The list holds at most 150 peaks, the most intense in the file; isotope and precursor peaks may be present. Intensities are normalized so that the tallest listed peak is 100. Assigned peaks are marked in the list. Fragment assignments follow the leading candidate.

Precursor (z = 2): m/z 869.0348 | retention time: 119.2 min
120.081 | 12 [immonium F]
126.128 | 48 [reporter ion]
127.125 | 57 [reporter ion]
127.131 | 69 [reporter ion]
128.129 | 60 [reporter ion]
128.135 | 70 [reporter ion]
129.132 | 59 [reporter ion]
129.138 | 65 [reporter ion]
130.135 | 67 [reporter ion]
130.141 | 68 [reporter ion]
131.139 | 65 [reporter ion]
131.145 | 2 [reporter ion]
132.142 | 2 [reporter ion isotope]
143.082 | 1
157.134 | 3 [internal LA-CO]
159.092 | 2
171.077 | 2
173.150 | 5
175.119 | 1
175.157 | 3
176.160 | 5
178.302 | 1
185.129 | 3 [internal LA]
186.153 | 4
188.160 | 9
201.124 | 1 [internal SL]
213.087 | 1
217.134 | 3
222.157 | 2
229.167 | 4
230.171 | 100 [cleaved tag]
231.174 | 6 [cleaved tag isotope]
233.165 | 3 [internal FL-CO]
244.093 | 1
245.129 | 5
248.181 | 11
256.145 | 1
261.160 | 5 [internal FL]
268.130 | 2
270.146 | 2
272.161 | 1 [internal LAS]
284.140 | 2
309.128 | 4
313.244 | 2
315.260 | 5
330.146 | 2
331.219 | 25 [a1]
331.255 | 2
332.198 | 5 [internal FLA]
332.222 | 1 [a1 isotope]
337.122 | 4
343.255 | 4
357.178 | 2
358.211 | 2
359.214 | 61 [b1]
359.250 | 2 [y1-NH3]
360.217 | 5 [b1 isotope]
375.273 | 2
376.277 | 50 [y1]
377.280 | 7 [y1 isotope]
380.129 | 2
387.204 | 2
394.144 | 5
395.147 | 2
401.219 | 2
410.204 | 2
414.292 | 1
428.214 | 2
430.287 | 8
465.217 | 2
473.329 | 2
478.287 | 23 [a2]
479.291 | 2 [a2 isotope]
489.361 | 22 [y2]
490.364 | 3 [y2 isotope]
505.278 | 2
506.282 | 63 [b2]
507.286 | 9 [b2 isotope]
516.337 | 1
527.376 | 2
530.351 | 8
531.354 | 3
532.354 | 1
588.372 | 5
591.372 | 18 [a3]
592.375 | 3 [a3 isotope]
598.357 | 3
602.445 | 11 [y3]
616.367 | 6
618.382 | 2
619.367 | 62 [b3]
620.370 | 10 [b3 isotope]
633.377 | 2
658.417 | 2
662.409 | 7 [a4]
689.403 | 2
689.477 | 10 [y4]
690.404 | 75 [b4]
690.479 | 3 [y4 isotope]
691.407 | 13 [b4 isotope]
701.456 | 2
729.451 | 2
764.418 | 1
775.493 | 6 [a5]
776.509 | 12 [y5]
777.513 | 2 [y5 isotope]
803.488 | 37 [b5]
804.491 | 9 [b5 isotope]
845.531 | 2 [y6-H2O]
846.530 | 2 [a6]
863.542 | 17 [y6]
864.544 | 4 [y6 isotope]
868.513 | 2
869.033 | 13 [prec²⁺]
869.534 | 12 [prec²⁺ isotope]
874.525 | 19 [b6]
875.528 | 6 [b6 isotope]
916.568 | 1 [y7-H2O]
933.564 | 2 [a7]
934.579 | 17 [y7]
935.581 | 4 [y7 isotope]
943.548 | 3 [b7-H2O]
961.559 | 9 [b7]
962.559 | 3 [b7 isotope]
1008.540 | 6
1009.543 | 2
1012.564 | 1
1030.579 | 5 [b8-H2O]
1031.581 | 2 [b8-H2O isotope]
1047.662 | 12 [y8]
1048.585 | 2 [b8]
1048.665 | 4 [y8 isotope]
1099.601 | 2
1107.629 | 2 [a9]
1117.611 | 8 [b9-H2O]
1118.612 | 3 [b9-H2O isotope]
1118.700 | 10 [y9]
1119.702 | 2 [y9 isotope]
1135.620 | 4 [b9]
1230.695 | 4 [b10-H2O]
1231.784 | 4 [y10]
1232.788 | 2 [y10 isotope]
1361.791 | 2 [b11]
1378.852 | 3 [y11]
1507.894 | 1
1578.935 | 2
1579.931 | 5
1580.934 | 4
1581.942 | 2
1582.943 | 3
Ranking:
#1 (tmt)-EFLALASSSLLK(tmt) | 99%
PTMs: a TMT 6/10/11-plex tag on the N-terminus and a TMT 6/10/11-plex tag on K12; Elemental formula: C75[13C]8H139N15[15N]2O22; Calculated monoisotopic mass: 1736.0490 Da; Matched intensity: 88%; Bonds covered: 11 of 11; Organism: Mus musculus; Neutral mass: 1736.055 Da; Stretches of unproven order: none

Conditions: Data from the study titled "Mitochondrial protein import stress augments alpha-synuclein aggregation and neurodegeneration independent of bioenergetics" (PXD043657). The analysed material came from Mus musculus. Digestion was done with trypsin. The mass spectrometer used for acquisition was Orbitrap Fusion Lumos.